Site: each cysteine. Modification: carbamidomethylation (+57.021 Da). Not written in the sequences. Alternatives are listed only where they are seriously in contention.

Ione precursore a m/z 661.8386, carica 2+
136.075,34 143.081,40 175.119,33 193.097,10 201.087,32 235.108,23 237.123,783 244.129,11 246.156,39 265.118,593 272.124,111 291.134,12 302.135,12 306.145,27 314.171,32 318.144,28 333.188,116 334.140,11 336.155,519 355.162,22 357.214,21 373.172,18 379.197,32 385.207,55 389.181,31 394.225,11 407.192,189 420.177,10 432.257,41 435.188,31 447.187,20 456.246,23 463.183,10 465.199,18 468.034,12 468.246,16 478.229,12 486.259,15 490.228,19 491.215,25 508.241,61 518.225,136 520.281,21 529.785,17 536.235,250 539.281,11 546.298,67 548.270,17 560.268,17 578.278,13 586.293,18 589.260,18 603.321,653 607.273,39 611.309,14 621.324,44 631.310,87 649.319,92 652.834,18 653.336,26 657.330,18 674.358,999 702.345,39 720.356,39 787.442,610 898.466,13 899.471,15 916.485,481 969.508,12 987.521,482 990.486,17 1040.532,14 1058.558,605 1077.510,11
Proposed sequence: TYAAEIAGNVSAR - high, 99%
Modified residues: none | Elemental formula: C56H91N17O20 | Precursor error: +0.0 ppm | Intensity explained: 94% | Bonds covered: 12 of 12 | Species: Schizosaccharomyces pombe | Neutral mass: 1321.663 Da
Fragment annotation:
Imm-Y 136.08
AA internal 143.08
y1+ 175.12
AE internal 201.09
YA internal 235.11
a2+ 237.12
y2+ 246.16
b2+ 265.12
AAE internal 272.12
YAA internal 306.15
AEI internal 314.17
b3-H2O+ 318.14
y3+ 333.19
b3+ 336.16
a4+ 379.20
AAEI internal 385.21
b4-H2O+ 389.18
y8++ 394.23
b4+ 407.19
y4+ 432.26
YAAE internal 435.19
a5+ 508.24
b5-H2O+ 518.23
y11++ 529.79
b5+ 536.24
y5+ 546.30
y6-NH3+ 586.29
y6+ 603.32
y12++ 611.31
a6+ 621.32
b6-H2O+ 631.31
b6+ 649.32
parent-H2O++ 652.83
parent-H2O++ isotope 653.34
y7-NH3+ 657.33
y7+ 674.36
b7-H2O+ 702.35
b7+ 720.36
y8+ 787.44
y9-H2O+ 898.47
y9-H2O+ isotope 899.47
y9+ 916.49
y10-H2O+ 969.51
y10+ 987.52
b10+ 990.49
y11+ 1058.56

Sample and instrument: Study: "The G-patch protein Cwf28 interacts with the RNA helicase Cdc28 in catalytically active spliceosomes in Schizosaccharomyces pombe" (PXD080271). Organism of origin: Schizosaccharomyces pombe. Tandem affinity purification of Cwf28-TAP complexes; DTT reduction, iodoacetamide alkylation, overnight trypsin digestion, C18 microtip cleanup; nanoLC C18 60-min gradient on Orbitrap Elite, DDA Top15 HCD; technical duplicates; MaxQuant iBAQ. Experimental condition: strain: h- cwf28-TAP::KanMX4; genotype: Cwf28 C-terminally TAP-tagged; material: tandem affinity purification eluate from cells; treatment: bait: Cwf28-TAP; medium: YE + 5S, 32 °C; extract: tandem affinity purification, tryptic digest. Enzyme used for proteolysis: trypsin. These are HCD spectra acquired on LTQ Orbitrap Elite.